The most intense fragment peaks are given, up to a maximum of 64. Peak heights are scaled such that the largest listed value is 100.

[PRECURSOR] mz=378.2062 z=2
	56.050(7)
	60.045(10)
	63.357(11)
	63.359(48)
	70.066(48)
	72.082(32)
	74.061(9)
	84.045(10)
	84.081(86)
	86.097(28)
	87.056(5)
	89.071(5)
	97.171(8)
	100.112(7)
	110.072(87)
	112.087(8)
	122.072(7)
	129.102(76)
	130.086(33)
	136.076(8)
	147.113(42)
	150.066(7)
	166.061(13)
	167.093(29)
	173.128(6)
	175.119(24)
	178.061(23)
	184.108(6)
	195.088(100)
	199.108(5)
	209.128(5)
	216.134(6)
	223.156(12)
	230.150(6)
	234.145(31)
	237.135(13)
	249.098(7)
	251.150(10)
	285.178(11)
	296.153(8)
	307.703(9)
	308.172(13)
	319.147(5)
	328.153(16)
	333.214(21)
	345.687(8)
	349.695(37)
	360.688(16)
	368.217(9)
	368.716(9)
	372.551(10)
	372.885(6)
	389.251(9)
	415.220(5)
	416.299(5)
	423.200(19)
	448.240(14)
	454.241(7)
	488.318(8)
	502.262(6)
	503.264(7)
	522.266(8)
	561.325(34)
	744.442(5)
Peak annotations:
- 147.113: y1
- 234.145: y2
- 333.214: y3
- 448.240: y4
- 561.325: y5
- 349.695: y6++
- 195.088: b2
- 308.172: b3
- 423.200: b4
- 522.266: b5
- 129.102: y1-H2O
- 130.086: y1-NH3
- 216.134: y2-H2O
- 167.093: a2
- 223.156: internal HI-CO
- 251.150: internal HI
- 415.220: internal IDVS
- 60.045: S immonium
- 72.082: V immonium
- 84.081: K-NH3 immonium
- 86.097: L/I immonium
- 110.072: H immonium
Best hit: GHIDVSK
Confidence: 85%
Close rivals: GHLDVSK 15%
Leucine and isoleucine cannot be told apart here.
PTMs: none; Molecular formula: C32H54N10O11; Calculated monoisotopic mass: 754.3974 Da; Precursor mass error: +0.7 ppm; Share of listed intensity explained: 62%; Bonds covered: 6 of 6; Residues whose order the peaks leave open: none

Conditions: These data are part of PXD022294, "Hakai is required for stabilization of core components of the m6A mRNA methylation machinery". Sample species: Drosophila melanogaster. Sample conditions: strain: S2R+; material: cells; genotype: control knockdown (lacZ dsRNA). Proteins were proteolysed with trypsin. Instrument: Q Exactive Plus, HCD.